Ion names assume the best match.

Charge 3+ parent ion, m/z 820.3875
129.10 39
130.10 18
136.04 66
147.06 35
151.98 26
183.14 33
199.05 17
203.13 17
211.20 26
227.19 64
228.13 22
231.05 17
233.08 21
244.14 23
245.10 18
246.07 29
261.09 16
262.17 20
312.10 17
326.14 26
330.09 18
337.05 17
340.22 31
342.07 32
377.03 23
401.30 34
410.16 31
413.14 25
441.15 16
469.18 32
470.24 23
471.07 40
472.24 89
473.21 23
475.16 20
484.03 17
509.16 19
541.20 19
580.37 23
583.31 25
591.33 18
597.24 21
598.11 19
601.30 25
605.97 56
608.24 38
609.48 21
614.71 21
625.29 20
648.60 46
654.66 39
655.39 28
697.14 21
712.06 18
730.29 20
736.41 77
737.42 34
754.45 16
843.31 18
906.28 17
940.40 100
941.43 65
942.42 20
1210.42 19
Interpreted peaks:
147.06,y_1 +K
246.07,y_2 +V
472.24,y_4 +PE
601.30,y_5 +E
730.29,y_6 +E
843.31,y_7 +L
940.40,y_8 +P
244.14,b_2 +SR
129.10,y_1-H2O
583.31,y_5-H2O
509.16,b_5-H3PO4
608.24,b_6-H3PO4
736.41,b_7-H3PO4
597.24,b_10-H3PO4 2+
654.66,b_11-H3PO4 2+
473.21,y_4 isotope
737.42,b_7-H3PO4 isotope
941.43,y_8 isotope
Leading candidate: SRPVS(ph)VKT(ph)FEDIPLEEPEVK
Estimated confidence: 0.95
Formula: C103H169N25O40P2
Calculated mass: 2458.1434 Da
Precursor mass error: -1.1 ppm
Matched intensity: 38%
From protein: Vascular endothelial growth factor receptor 2 (Kdr, P35918)
Location: 1229-1248

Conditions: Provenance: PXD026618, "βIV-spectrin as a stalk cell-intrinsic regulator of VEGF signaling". The sample derives from Mus musculus. Sample conditions: material: endothelial cells; extract: phosphopeptide enrichment, TiO2. Acquisition was done on Orbitrap Fusion Lumos. Fragment masses are of low resolution, good to about 0.5 m/z.